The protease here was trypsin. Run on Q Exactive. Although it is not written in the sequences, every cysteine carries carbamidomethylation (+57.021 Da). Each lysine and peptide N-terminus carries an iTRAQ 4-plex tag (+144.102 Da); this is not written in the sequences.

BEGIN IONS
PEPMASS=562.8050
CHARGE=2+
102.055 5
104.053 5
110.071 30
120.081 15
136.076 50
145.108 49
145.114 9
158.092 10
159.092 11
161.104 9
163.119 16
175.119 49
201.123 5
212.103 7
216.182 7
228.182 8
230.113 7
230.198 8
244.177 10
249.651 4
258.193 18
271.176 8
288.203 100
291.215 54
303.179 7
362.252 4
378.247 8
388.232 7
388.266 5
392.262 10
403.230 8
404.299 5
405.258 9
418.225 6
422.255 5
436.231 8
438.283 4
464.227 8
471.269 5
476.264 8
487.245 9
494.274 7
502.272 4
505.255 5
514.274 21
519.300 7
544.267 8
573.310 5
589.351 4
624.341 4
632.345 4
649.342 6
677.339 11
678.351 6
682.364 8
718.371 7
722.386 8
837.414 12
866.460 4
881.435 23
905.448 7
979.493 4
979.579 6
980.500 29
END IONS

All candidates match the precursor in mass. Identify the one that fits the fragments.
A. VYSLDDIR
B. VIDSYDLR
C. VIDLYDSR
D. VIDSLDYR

Choice A (VYSLDDIR).

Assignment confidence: 0.99
Ion assignments:
imm. Y: 136.076
tag ion: 145.108
y1-NH3: 158.092
y1: 175.119
a1: 216.182
b1: 244.177
y2-NH3: 271.176
y2: 288.203
y3: 403.230
b3-H2O: 476.264
b3: 494.274
b4-H2O: 589.351
y6: 718.371
b5: 722.386
b6: 837.414
y7: 881.435